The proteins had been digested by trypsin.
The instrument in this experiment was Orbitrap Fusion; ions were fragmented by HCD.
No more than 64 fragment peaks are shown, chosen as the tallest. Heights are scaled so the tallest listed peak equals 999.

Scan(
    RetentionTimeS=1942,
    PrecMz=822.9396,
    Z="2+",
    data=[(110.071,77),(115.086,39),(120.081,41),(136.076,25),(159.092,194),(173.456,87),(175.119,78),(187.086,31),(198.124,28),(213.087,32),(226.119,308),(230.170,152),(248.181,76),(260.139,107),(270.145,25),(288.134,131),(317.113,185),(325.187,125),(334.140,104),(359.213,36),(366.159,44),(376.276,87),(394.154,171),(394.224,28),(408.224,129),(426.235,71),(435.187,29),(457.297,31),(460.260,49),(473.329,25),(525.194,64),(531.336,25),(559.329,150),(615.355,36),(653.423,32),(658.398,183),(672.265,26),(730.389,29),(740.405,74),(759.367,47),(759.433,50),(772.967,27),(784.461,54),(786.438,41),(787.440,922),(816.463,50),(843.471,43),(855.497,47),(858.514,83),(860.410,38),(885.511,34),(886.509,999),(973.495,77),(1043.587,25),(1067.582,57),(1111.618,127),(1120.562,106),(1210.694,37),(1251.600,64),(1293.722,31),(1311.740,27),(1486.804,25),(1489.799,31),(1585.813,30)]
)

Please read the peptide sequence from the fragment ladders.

The neutral mass calculated from the precursor m/z 822.9396 and charge 2+ is 1643.865 Da.

y ladder, read from the C-terminal end, beginning with water plus a proton (19.018):
y2 334.140: +315.122 = possibly E + W (order not shown)
y3 435.187: +101.047 = T
y ion 759.367: +324.180 = a stretch that the mass alone does not identify
Gap from the last y ion to MH+: 885.50 = a stretch that the mass alone does not identify

With a proton (1.007) as the starting point, the b ladder from the N-terminus reads:
b1 359.213: +358.206 = E with the terminal +229.16
b2 460.260: +101.047 = T
b3 559.329: +99.069 = V
b4 658.398: +99.069 = V
b5 787.440: +129.042 = E
b6 886.509: +99.069 = V
b8 1111.618: +225.109 = possibly P + Q (order not shown)
b9 1210.694: +99.076 = V
b10 1311.740: +101.046 = T
From the final b ion to the full peptide (MH+, water subtracted): 315.12 = possibly E + W (order not shown)

Combined: [TMT6plex]-ETVVEV<gap 225.109>VT<gap 315.122>. These steps give only the mass of each gap.

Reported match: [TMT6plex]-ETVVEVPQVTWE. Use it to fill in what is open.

PQ accounts for the 225.109 gap (calc. 225.111).
WE accounts for the 315.122 gap (calc. 315.122).
The peptide's calculated mass is 1643.861 Da.

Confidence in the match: secure
Assignments:
159.092	imm(W)
198.124	int. PQ-CO
226.119	int. PQ
230.170	whole tag
260.139	int. TW-CO
288.134	int. TW
325.187	int. VPQ
334.140	y2
359.213	b1
426.235	int. PQVT
435.187	y3
460.260	b2
531.336	a3
559.329	b3
658.398	b4
759.367	y6
787.440	b5
858.514	a6
886.509	b6
1111.618	b8
1210.694	b9
1293.722	b10-H2O
1311.740	b10